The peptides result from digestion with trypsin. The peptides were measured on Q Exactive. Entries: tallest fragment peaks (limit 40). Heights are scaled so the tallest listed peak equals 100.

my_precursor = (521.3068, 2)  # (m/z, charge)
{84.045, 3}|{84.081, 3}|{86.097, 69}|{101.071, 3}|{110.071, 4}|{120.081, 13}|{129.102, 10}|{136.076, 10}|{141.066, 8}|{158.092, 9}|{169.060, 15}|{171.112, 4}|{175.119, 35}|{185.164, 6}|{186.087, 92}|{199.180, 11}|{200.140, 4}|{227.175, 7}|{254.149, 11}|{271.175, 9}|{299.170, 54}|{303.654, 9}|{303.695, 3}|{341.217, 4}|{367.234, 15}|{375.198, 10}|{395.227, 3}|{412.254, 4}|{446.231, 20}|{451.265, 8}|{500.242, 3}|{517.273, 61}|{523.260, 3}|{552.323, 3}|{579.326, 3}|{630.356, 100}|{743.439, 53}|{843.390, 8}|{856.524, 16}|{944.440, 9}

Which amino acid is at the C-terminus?
That is arginine (R).

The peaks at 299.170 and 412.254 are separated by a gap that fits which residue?
Measured gap 113.084 versus residue mass 113.084: a match to leucine or isoleucine (L/I).

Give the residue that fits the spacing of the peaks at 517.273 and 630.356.
The residue matching the gap of 113.083 is leucine or isoleucine (L/I), residue mass 113.084.

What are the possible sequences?
ANLLLAAAER
Certainty: 0.99

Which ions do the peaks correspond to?
- 84.045: imm. E-H2O
- 86.097: imm. L/I
- 158.092: a2
- 169.060: b2-NH3
- 175.119: y1
- 186.087: b2
- 199.180: int. LL-CO
- 227.175: int. LL
- 271.175: a3
- 299.170: b3
- 341.217: int. NLL
- 375.198: y3
- 395.227: b4-NH3
- 412.254: b4
- 446.231: y4
- 500.242: y5-NH3
- 517.273: y5
- 630.356: y6
- 743.439: y7
- 856.524: y8

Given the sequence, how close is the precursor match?
The calculated m/z is 521.3062, so the error is +1.2 ppm.

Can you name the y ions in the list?
y1, y3, y4, y5, y6, y7 and y8.

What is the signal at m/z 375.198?
m/z 375.198 is labelled y3, which refers to the last 3 residues (AER), charge 1+.

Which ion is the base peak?
m/z: 630.356 | Ion: y6 | Description: the last 6 residues (LAAAER), charge 1+